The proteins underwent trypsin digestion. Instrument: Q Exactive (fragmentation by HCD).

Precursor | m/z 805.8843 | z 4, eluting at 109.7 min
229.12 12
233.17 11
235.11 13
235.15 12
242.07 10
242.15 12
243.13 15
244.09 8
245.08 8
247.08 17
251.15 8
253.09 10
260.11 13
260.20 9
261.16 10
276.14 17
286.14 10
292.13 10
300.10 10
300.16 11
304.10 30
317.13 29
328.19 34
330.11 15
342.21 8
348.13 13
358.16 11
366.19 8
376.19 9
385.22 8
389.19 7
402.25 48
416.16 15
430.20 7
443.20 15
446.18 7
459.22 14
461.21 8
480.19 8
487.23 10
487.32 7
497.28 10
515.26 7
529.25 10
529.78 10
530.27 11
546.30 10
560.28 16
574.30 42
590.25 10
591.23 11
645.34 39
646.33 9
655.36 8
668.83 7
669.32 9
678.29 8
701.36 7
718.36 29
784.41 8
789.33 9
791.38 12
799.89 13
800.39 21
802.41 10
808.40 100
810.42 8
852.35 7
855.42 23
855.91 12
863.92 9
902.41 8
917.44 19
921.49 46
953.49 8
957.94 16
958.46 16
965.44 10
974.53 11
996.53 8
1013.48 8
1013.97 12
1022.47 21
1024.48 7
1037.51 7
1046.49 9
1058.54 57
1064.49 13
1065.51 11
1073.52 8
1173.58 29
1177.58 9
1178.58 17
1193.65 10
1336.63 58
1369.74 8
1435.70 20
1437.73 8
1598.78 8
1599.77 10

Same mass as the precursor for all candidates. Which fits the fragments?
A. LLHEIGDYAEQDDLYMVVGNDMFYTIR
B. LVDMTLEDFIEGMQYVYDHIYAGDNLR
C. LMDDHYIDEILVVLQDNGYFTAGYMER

B

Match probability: 0.99
Annotated peaks:
808.40	y7
1336.63	y11
1058.54	y9
402.25	y3
921.49	y8
574.30	y5
645.34	y6
328.19	b3
317.13	GMQ internal
1173.58	y10
718.36	y12++
855.42	y14-NH3++
800.39	y13++ 13C
1022.47	y17++
1435.70	y12
917.44	b8
247.08	DM internal
957.94	y16++
560.28	b5
416.16	YDH internal
243.13	LE internal
330.11	DMT-H2O internal
459.22	b4
260.11	MQ internal
235.11	YA internal
348.13	DMT internal
1064.49	b9
799.89	y13++
1013.97	y17-NH3++
791.38	y7-NH3
233.17	FI-CO internal
300.16	IEG internal
358.16	LED internal
253.09	DH internal
802.41	b7
261.16	FI internal
292.13	QY internal
529.78	y9++
1046.49	b9-H2O
376.19	DFI internal
1177.58	b10
863.92	y14++
245.08	ED internal
244.09	AGD internal
655.36	b6-H2O
1598.78	y13
1013.48	y17-H2O++
251.15	HI internal
385.22	y3-NH3
461.21	DMTL internal
784.41	b7-H2O
446.18	EGMQ internal
668.83	y11++